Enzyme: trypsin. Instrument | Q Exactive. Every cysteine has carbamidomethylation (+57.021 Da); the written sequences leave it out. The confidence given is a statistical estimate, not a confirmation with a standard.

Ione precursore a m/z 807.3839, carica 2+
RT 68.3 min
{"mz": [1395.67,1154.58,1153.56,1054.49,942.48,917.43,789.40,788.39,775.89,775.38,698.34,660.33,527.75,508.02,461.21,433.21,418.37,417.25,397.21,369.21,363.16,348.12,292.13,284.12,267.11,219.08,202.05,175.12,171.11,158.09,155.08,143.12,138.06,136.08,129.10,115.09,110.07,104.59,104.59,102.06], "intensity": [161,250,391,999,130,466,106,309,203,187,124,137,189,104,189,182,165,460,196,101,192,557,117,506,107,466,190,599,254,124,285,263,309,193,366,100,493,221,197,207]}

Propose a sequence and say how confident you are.
AM(ox)EIVHEQQDLER
Confidence: 99%

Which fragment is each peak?
imm E: 102.06
imm H: 110.07
b2-CH4SO: 155.08
y1-NH3: 158.09
y1: 175.12
b2: 219.08
HE internal: 267.11
b3-CH4SO: 284.12
b3: 348.12
b4-CH4SO: 397.21
y3: 417.25
a4: 433.21
b4: 461.21
y8 2+: 527.75
y5: 660.33
y11 2+: 698.34
p-CH4SO 2+: 775.38
p-CH4SO 2+ M+1: 775.89
y6: 788.39
y7: 917.43
y8: 1054.49
y9: 1153.56
y11: 1395.67

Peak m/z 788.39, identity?
m/z 788.39, ion y6, the last 6 residues (QQDLER), charge 1+.

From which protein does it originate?
Carbamoyl phosphate synthase large chain (carB, A0ABR4R870), residues 725 to 737.